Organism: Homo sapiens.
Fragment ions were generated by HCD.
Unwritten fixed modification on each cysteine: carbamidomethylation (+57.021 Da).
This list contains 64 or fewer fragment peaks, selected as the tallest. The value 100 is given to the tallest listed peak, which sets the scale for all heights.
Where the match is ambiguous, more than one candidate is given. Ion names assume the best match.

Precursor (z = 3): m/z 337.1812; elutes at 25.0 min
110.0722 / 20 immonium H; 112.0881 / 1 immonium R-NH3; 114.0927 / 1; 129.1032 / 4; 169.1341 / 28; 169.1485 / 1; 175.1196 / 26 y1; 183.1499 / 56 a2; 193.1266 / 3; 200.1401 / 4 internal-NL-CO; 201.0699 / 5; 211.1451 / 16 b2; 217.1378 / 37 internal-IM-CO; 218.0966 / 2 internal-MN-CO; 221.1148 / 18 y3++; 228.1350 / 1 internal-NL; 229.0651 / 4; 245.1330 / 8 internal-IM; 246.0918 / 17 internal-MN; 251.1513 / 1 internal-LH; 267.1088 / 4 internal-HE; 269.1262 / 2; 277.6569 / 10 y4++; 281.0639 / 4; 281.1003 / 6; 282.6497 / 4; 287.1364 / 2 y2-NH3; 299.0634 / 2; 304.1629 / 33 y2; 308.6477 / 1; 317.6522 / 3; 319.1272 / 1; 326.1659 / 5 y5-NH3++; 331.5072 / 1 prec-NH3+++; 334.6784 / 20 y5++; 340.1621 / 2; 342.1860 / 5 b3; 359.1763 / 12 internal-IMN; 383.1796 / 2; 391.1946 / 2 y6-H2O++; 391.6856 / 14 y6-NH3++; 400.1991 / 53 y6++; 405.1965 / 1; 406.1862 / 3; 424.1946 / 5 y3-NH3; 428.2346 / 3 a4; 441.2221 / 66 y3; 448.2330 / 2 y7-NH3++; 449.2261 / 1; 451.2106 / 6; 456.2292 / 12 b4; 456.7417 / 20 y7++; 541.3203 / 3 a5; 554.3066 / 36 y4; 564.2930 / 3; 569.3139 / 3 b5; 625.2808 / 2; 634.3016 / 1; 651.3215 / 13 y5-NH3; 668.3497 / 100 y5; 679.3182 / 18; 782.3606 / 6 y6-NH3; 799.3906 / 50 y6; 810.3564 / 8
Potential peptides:
1. PIMNLHER (confidence 99%)
PTMs: none
Elemental formula: C43H72N14O12S
Matched intensity: 85%
Bonds covered: 7 of 7
Taxon: Homo sapiens
Measured neutral mass: 1008.522 Da
Order not shown by the fragments: none